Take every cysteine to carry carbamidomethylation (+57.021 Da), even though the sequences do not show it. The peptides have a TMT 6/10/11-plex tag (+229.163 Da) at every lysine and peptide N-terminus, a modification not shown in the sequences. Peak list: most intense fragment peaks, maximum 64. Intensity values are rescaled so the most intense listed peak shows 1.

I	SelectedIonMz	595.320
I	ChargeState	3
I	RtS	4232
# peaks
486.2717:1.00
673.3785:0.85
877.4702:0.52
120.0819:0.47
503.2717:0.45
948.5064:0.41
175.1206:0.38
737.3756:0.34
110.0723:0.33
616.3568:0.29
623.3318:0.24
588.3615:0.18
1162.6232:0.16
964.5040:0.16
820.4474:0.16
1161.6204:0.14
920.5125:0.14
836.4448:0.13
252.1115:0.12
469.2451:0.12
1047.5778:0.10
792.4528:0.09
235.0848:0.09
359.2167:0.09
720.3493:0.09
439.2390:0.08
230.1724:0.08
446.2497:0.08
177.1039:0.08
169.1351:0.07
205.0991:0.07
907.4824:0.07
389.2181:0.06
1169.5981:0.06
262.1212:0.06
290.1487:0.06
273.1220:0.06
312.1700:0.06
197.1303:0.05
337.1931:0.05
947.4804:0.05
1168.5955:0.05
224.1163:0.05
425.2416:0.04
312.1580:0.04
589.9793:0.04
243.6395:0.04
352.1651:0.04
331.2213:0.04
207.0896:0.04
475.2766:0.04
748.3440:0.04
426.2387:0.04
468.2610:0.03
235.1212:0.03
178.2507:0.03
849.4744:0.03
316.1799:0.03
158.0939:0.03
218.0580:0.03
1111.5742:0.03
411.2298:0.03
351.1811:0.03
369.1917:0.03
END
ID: ESGIGFGAVNHPVDR (firm)
Bonds covered: 14 of 14
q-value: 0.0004
Source protein: Anaerobic ribonucleoside-triphosphate reductase (Dhaf_0351, B8G1P5)
Position in protein: 704-718
Organism: Desulfitobacterium hafniense
Matched peaks:
mz,ion
110.0723,Imm-H
120.0819,Imm-F
158.0939,y(1)-NH3
169.1351,internal-PV-CO
175.1206,y(1)
177.1039,internal-GF-CO
197.1303,internal-PV
205.0991,internal-GF
224.1163,internal-NH-CO
230.1724,cleaved tag
235.1212,internal-HP
243.6395,y(4)++
252.1115,internal-NH
262.1212,internal-GFG
273.1220,y(2)-NH3
290.1487,y(2)
312.1580,internal-PVD
312.1700,y(5)++
331.2213,a(1)
351.1811,internal-VNH
359.2167,b(1)
369.1917,y(6)++
389.2181,y(3)
446.2497,b(2)
468.2610,y(4)-H2O
469.2451,y(4)-NH3
475.2766,a(3)
486.2717,y(4)
503.2717,b(3)
588.3615,a(4)
616.3568,b(4)
623.3318,y(5)
673.3785,b(5)
720.3493,y(6)-NH3
737.3756,y(6)
792.4528,a(6)
820.4474,b(6)
836.4448,y(7)
849.4744,a(7)
877.4702,b(7)
907.4824,y(8)
920.5125,a(8)
947.4804,y(9)-NH3
948.5064,b(8)
964.5040,y(9)
1047.5778,b(9)
1111.5742,y(10)
1161.6204,b(10)
1162.6232,b(10) 13C
1168.5955,y(11)
1169.5981,y(11) 13C

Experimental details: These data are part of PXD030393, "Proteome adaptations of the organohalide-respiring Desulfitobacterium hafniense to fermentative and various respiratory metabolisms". Species: Desulfitobacterium hafniense DCB-2. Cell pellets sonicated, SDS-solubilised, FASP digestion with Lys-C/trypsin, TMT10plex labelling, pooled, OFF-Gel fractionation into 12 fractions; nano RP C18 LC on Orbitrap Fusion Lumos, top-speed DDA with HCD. Experimental condition: strain: DCB-2; material: cells; extract: OFF-Gel peptide fraction; fraction: 04. Enzyme: trypsin. The instrument was Orbitrap Fusion Lumos, and the fragmentation method was HCD.